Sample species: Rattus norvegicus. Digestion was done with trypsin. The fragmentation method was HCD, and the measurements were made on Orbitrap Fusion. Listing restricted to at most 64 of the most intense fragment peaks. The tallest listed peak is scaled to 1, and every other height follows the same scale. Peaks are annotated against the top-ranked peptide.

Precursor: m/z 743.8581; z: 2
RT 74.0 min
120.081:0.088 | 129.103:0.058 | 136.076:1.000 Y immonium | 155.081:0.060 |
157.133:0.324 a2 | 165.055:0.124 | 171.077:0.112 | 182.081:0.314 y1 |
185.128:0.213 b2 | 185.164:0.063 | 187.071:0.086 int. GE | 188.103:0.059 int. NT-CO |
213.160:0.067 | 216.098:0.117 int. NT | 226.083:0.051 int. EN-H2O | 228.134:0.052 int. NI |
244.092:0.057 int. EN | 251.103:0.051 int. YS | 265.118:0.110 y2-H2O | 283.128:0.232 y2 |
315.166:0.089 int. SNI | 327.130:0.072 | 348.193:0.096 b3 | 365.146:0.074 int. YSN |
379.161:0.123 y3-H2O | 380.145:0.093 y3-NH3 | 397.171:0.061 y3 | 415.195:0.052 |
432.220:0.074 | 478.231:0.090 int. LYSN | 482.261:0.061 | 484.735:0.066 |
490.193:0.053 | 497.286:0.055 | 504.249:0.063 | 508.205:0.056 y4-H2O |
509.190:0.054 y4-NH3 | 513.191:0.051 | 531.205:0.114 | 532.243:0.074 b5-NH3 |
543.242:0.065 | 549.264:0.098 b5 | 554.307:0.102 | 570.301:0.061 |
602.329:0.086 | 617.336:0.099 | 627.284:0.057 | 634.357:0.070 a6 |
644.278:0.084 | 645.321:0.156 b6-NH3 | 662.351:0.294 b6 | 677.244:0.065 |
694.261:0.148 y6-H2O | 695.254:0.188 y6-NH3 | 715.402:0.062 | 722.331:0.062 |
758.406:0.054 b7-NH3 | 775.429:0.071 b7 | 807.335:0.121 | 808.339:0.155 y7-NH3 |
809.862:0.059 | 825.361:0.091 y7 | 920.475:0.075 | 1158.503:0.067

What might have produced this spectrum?
ALYSNILGEENTY (almost certain, 99%)

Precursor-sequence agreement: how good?
Against the calculated m/z of 743.8566, the error is +2.0 ppm.

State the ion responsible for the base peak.
m/z 136.076 is due to Y immonium, that is, the immonium ion of tyrosine.